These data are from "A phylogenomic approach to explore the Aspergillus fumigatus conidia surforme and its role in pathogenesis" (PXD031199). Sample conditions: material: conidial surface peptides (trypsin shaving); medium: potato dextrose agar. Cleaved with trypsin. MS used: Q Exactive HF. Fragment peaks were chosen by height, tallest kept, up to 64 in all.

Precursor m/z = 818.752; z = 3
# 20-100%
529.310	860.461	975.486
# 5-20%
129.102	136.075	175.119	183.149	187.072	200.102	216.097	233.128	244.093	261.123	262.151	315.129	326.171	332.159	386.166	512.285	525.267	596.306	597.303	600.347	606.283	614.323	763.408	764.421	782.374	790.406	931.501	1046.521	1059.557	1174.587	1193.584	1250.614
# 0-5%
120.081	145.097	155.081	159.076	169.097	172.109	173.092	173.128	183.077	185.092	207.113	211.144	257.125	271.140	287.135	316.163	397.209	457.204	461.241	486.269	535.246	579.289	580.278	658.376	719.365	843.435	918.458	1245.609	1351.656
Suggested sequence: QTKQQPLDAQAADQAPYAPVSAR (high, 99%)
Modified residues: none | Elemental formula: C105H168N32O36 | Theoretical neutral mass: 2453.2299 Da | Matched intensity: 69% | Order not fixed by the main ion series: Q1-Q4, P6-A11, P19-A22
Fragment assignments: 175.12: y1, 529.31: y5, 600.35: y6, 763.41: y7, 860.46: y8, 931.50: y9, 1059.56: y10, 1174.59: y11, 1245.61: y12, 486.27: b4, 614.32: b5, 316.16: y3-NH3, 512.29: y5-NH3, 843.44: y8-NH3, 579.29: y11-NH3^2+, 597.30: b5-NH3, 461.24: b8-H2O^2+, 159.08: internal SA, 169.10: internal AP, 172.11: internal AQ-CO, 183.15: internal PL-CO, 187.07: internal DA, 200.10: internal AQ, 211.14: internal PL, 216.10: internal DQ-CO, 233.13: internal PY-CO, 244.09: internal DQ, 257.13: internal QQ, 261.12: internal PY, 271.14: internal AQA, 315.13: internal DAQ, 326.17: internal PLD, 332.16: internal APY, 386.17: internal DAQA, 397.21: internal PLDA, 525.27: internal PLDAQ, 596.31: internal PLDAQA, 136.08: immonium Y
Probable second peptide in the scan: TANTGFAGGAALAGTDSR (2+), giving 173.09: b2, 262.15: y2, 287.14: b3, 535.25: y5, 606.28: y6, 719.37: y7, 790.41: y8, 975.49: y11, 1046.52: y12, 1193.58: y13, 1250.61: y14, 1351.66: y15